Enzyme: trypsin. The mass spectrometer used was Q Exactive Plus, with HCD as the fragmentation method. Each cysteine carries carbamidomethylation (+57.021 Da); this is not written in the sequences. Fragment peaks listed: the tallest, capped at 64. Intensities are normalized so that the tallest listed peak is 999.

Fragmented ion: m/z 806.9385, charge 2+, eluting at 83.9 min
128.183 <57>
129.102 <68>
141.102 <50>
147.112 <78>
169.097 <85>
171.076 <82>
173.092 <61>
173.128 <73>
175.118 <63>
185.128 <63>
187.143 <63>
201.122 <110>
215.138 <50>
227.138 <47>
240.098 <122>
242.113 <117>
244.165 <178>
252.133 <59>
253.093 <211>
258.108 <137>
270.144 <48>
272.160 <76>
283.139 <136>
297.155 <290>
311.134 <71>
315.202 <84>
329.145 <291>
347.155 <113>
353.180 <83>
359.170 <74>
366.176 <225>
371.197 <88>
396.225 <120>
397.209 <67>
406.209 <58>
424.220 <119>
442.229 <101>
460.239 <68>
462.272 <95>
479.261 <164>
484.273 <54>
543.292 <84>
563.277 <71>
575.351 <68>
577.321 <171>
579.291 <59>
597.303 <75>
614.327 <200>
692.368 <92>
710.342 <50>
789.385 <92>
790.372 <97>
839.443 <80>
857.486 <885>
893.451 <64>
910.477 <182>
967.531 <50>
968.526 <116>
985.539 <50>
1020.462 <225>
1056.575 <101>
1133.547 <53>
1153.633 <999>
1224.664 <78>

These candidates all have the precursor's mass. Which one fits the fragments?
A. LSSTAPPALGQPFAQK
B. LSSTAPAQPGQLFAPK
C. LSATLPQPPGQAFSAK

Choice B (LSSTAPAQPGQLFAPK). Matches (b and y ions) = 7 for A, 13 for B and 3 for C.

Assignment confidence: 99%
Ions assigned: 147.112 y1 +K, 244.165 y2 +P, 315.202 y3 +A, 462.272 y4 +F, 575.351 y5 +L, 857.486 y8 +PGQ, 985.539 y9 +Q, 1056.575 y10 +A, 1153.633 y11 +P, 577.321 y11 2+, 1224.664 y12 +A, 201.122 b2 +LS, 460.239 b5 +STA, 129.102 y1-H2O, 227.138 y2-NH3, 968.526 y9-NH3, 270.144 b3-H2O, 371.197 b4-H2O, 442.229 b5-H2O, 173.128 a2, 141.102 int AP-CO, 169.097 int AP, 173.092 int TA, 283.139 int QPG, 297.155 int PAQ, 347.155 int SSTA, 396.225 int PGQL, 543.292 int PGQLF, 579.291 int PAQPGQ, 614.327 int PGQLFA
Apparently also in the isolation window: DHLLIPVSNSEMEK [z=2] - 253.093 b2, 366.176 b3, 479.261 b4, 1020.462 y9, 1133.547 y10